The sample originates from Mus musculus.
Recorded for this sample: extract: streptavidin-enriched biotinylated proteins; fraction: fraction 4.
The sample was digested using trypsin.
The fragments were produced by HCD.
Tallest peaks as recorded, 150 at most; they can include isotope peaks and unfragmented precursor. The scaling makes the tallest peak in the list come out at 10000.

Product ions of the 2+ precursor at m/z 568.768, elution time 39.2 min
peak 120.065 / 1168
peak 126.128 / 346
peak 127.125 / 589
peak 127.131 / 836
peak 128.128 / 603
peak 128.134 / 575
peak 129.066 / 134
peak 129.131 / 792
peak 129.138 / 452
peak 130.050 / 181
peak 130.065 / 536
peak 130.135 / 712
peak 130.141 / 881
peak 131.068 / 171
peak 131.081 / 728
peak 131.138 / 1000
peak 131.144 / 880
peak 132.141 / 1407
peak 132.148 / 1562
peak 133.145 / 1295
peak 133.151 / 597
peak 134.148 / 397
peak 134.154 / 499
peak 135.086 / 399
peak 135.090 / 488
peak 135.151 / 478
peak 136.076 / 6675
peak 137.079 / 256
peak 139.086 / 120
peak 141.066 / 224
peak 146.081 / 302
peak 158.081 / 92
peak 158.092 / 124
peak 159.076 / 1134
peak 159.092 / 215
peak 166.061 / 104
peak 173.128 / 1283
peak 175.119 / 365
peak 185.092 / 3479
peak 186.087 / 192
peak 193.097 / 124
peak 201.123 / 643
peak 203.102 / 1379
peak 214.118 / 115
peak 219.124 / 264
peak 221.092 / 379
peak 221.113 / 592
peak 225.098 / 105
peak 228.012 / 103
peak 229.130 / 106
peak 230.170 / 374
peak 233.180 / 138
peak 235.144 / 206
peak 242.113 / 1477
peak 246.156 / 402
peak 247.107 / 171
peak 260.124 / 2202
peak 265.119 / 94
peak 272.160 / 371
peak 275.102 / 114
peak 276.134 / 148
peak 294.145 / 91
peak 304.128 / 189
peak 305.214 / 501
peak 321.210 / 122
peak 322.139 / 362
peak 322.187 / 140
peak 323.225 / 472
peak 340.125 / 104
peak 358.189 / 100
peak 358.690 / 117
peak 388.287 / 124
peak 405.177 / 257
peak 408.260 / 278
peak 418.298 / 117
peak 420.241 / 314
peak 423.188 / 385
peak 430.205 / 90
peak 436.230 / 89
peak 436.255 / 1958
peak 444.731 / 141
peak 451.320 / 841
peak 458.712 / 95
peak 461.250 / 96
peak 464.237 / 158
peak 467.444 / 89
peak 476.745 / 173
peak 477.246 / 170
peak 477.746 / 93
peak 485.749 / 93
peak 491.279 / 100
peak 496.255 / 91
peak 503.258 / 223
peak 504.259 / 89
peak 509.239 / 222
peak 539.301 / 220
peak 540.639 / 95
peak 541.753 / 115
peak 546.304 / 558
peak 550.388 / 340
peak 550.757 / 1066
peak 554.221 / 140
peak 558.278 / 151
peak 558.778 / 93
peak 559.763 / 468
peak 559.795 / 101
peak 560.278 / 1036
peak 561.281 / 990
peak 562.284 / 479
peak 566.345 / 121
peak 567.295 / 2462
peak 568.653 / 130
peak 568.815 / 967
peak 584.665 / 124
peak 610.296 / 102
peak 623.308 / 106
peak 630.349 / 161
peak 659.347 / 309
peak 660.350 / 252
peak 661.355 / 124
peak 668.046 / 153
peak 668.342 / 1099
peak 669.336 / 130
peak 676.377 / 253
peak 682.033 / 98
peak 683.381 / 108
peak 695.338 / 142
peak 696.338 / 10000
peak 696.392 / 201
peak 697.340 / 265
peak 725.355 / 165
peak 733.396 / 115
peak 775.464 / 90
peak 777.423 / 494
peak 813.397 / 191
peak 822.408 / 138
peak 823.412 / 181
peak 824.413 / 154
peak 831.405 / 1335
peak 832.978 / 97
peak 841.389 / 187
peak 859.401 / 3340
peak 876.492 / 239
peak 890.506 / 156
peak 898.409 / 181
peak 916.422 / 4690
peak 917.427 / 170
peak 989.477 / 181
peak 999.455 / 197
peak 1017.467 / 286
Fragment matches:
m/z 120.07: y1 +T
m/z 221.11: y2 +T
m/z 436.26: b1 +[TMTpro]-M
m/z 696.34: b3 +ME
m/z 859.40: b4 +Y
m/z 916.42: b5 +G
m/z 1017.47: b6 +T
m/z 203.10: y2-H2O
m/z 260.12: y3-H2O
m/z 423.19: y4-H2O
m/z 841.39: b4-H2O
m/z 898.41: b5-H2O
m/z 999.46: b6-H2O
m/z 408.26: a1
m/z 539.30: a2
m/z 668.34: a3
m/z 831.41: a4
m/z 989.48: a6
m/z 559.76: prec-H2O++
m/z 131.08: int. GT-CO
m/z 141.07: int. GT-H2O
m/z 159.08: int. GT
m/z 193.10: int. YG-CO
m/z 221.09: int. YG
m/z 304.13: int. YGT-H2O
m/z 322.14: int. YGT
m/z 136.08: imm. Y
m/z 305.21: whole tag
m/z 126.13: reporter ion
m/z 127.13: reporter ion
m/z 127.13: reporter ion
m/z 128.13: reporter ion
m/z 128.13: reporter ion
m/z 129.13: reporter ion
m/z 129.14: reporter ion
m/z 130.14: reporter ion
m/z 130.14: reporter ion
m/z 131.14: reporter ion
m/z 131.14: reporter ion
m/z 132.14: reporter ion
m/z 132.15: reporter ion
m/z 133.15: reporter ion
m/z 133.15: reporter ion
m/z 134.15: reporter ion
m/z 134.15: reporter ion
m/z 135.15: reporter ion
m/z 137.08: imm. Y M+1
m/z 697.34: b3 M+1
m/z 917.43: b5 M+1
Peptide call: [TMTpro]-MMEYGTT
Match confidence: probable
PTMs: a TMTpro tag on the N-terminus | Monoisotopic mass: 1135.5214 Da | Backbone bonds with an ion: 5 of 6 | Species: Mus musculus | Order taken from the database: M2-E3